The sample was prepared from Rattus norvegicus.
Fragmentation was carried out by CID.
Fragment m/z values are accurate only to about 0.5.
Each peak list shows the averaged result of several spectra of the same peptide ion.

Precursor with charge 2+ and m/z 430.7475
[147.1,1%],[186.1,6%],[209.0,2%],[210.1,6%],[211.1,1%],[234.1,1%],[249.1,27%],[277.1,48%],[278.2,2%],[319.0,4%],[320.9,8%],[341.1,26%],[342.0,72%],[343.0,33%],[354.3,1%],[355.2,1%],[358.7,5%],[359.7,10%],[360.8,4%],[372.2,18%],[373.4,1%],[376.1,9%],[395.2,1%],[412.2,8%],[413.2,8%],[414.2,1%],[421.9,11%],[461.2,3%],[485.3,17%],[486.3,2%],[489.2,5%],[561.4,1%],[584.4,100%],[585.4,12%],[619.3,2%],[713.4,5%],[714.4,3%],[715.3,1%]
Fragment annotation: y5 (584.4) | b2 (277.1) | a2 (249.1) | y3 (372.2) | y4 (485.3) | y5 iso1 (585.4) | precursor-18(2+) (421.9) | b3 (376.1) | y6 (713.4) | b4 (489.2) | a4 (461.2) | b6 (714.4) | y4 iso1 (486.3) | y1 (147.1) | y3 iso1 (373.4) | b6 iso1 (715.3)
Proposed peptides:
1. FEVLPQK	0.99
Mods: none | Cleavages seen: 5 of 6 | Protein match: Serotransferrin (Tf, P12346) | Taxon: Rattus norvegicus